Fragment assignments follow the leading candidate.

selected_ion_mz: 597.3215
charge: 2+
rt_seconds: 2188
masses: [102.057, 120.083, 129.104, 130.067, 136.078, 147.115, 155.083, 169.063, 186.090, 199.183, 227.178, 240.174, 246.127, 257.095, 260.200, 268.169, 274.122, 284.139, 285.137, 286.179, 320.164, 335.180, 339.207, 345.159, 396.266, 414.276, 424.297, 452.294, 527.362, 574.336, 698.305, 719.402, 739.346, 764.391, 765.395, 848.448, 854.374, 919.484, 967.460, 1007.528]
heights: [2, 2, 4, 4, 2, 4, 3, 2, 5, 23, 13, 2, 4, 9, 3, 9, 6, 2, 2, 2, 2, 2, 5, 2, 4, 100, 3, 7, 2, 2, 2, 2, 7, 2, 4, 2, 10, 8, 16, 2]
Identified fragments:
- y1, 147.12
- y7, 739.35
- y8, 854.37
- y9, 967.46
- b2, 227.18
- y1-18, 129.10
- a2, 199.18
- Imm-Y, 136.08
Plausible peptides:
  IIIDGGNSNYK: fairly confident, 85%
Calculated monoisotopic mass: 1192.6088 Da | Intensity explained: 28% | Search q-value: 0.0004 | Precursor neutral mass: 1192.628 Da | Termini: one end was not made by the enzyme

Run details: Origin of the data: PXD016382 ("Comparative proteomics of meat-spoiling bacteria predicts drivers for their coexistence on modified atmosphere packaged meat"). Experimental condition: material: bacterial cells; medium: meat simulation medium; time: exponential growth phase. Cleavage enzyme: trypsin. Fragmentation: HCD; instrument: Q Exactive HF-X.